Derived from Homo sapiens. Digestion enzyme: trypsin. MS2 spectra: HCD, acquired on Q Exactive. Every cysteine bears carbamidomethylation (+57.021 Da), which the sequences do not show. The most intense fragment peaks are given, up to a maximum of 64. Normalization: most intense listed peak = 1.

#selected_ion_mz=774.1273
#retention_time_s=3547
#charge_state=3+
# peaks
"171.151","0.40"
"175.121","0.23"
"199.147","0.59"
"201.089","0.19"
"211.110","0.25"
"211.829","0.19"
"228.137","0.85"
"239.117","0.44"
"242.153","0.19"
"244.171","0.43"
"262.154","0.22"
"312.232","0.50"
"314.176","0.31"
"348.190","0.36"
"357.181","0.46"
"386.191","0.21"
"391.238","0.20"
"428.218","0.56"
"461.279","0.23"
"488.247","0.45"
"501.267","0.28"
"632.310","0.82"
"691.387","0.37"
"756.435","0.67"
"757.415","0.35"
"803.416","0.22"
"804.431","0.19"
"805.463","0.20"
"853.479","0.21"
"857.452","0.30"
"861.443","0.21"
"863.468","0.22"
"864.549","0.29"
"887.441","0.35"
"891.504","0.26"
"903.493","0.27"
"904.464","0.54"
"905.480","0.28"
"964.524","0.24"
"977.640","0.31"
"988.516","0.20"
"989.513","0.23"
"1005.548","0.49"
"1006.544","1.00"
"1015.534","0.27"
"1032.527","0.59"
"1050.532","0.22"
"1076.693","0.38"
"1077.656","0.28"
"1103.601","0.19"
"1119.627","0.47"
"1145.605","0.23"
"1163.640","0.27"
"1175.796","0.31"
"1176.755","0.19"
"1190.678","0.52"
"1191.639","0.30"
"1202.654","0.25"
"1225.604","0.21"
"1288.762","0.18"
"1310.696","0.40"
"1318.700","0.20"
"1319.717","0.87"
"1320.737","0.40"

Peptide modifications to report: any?
Yes, it carries carbamylation on K17.

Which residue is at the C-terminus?
Residue: arginine (R).

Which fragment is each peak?
175.121 y1; 262.154 y2; 488.247 y4; 632.310 y6; 803.416 y7; 904.464 y8; 1032.527 y9; 1145.605 y10; 199.147 b2; 312.232 b3; 977.640 b11; 1076.693 b12; 887.441 y8-NH3; 864.549 b18-H2O²⁺; 171.151 a2; 242.153 internal-IGA

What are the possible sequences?
VVIIGAGKPAAVVLQTK(carb)GSPESR
Est. probability: 90%
Also possible: nothing close